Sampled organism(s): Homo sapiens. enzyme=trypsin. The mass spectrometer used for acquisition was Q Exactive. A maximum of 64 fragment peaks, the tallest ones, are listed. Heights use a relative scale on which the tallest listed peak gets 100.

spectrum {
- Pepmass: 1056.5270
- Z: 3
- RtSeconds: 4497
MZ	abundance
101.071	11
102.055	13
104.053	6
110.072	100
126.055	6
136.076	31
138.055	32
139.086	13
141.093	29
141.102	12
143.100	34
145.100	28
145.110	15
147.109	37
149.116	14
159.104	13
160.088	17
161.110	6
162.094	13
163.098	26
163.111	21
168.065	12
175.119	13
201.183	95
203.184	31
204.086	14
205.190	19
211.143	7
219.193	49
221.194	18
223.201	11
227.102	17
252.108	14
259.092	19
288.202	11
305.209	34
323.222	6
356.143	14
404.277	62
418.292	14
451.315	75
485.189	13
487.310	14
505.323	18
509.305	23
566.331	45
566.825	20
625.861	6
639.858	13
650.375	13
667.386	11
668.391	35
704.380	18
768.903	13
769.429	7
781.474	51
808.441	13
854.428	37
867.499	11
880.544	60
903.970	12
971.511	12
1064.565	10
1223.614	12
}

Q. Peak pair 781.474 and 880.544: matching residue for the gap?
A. Gap 99.070: valine (V), residue mass 99.068.

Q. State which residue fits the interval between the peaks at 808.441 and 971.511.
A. Between the peaks lies a gap of 163.070, matching tyrosine (Y), for which the residue mass is 163.063.

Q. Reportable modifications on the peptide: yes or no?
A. Yes, an iTRAQ 8-plex tag on the N-terminus and an iTRAQ 8-plex tag on K23.

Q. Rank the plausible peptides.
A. (itraq8)-VTYLVHNFEEGGGVAMGMYNQDK(itraq8) [99%]

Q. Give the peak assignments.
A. 451.315 = y1 | 808.441 = y4 | 971.511 = y5 | 404.277 = b1 | 505.323 = b2 | 668.391 = b3 | 781.474 = b4 | 880.544 = b5 | 509.305 = b6(2+) | 566.331 = b7(2+) | 639.858 = b8(2+) | 704.380 = b9(2+) | 768.903 = b10(2+) | 854.428 = b13(2+) | 903.970 = b14(2+) | 487.310 = b2-H2O | 650.375 = b3-H2O | 252.108 = internal-HN | 259.092 = internal-EE | 101.071 = imm. Q | 102.055 = imm. E | 104.053 = imm. M | 110.072 = imm. H | 136.076 = imm. Y | 305.209 = intact tag

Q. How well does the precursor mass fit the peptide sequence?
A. Theoretical m/z = 1056.5298, thus error = -2.7 ppm.

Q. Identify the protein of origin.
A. Isocitrate dehydrogenase [NADP] cytoplasmic (IDH1, O75874), residues 165 to 187.

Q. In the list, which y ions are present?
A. y1, y4 and y5.

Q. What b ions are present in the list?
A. b1, b2, b3, b4, b5, b6, b7, b8, b9, b10, b13 and b14.